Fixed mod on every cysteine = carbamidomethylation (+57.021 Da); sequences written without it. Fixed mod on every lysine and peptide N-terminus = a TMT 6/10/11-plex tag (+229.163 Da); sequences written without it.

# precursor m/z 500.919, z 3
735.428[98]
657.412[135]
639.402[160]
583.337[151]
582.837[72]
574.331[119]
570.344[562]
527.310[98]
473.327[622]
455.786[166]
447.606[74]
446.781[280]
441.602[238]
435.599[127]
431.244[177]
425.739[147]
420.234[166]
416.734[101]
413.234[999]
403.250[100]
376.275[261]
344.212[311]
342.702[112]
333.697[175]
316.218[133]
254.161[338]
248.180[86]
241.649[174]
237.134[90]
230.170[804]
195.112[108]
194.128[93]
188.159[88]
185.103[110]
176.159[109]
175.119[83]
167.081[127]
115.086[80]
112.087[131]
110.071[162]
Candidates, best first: {"NS(ph)PRPS(ph)PK": "99%"}
Modified residues: phosphorylation on S2 and phosphorylation on S6 | Chemical formula: C53[13C]8H105N15[15N]2O22P2 | Calculated monoisotopic mass: 1499.7304 Da | Bonds covered: 3 of 7 | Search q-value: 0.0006 | Protein match: SLAIN motif-containing protein 2 (SLAIN2, Q9P270) | Location: 348-355
Fragment assignments: imm. R-NH3 = 112.09; tag ion = 230.17; a1 = 316.22; b4-H3PO4++ = 333.70; b1 = 344.21; y1 = 376.28; b2-H3PO4 = 413.23; y6-H3PO4++ = 446.78; y2 = 473.33; y4-H3PO4 = 639.40

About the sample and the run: Organism of origin: Homo sapiens. The sample: strain: KKU-100; material: biliary tract cancer cells; extract: IMAC phosphopeptide enrichment. Enzymatic digestion was performed using trypsin. The data come from Q Exactive.